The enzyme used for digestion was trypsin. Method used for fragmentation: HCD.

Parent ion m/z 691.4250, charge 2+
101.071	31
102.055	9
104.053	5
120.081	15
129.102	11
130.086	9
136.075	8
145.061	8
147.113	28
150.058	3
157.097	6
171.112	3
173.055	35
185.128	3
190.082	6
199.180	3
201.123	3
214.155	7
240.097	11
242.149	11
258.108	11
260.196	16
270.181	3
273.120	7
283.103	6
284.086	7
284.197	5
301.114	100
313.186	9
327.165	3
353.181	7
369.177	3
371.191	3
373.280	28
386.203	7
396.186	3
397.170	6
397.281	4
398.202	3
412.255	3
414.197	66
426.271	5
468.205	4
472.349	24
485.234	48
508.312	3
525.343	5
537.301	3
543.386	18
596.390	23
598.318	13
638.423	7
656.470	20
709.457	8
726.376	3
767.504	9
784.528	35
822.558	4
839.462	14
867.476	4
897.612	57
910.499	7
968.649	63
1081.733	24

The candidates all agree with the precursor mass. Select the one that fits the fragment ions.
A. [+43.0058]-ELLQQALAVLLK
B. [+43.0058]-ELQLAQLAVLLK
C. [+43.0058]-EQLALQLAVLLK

Option: C; peptide: [+43.0058]-EQLALQLAVLLK. Totals of matched b and y ions: 10 for A, 14 for B and 18 for C.

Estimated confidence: 0.99
Fragment matches:
| m/z | ion |
|---|---|
| 101.071 | imm(Q) |
| 102.055 | imm(E) |
| 129.102 | y1-H2O |
| 130.086 | y1-NH3 |
| 145.061 | a1 |
| 147.113 | y1 |
| 171.112 | int(AV) |
| 173.055 | b1 |
| 185.128 | int(LA) |
| 214.155 | int(QL-CO) |
| 242.149 | int(QL) |
| 260.196 | y2 |
| 273.120 | a2 |
| 283.103 | b2-H2O |
| 284.086 | b2-NH3 |
| 284.197 | int(LAV) |
| 301.114 | b2 |
| 313.186 | int(QLA) |
| 373.280 | y3 |
| 386.203 | a3 |
| 396.186 | b3-H2O |
| 397.170 | b3-NH3 |
| 397.281 | int(LAVL) |
| 412.255 | int(QLAV) |
| 414.197 | b3 |
| 426.271 | int(QLAL) |
| 468.205 | b4-NH3 |
| 472.349 | y4 |
| 485.234 | b4 |
| 543.386 | y5 |
| 598.318 | b5 |
| 656.470 | y6 |
| 726.376 | b6 |
| 767.504 | y7-NH3 |
| 784.528 | y7 |
| 839.462 | b7 |
| 897.612 | y8 |
| 910.499 | b8 |
| 968.649 | y9 |
| 1081.733 | y10 |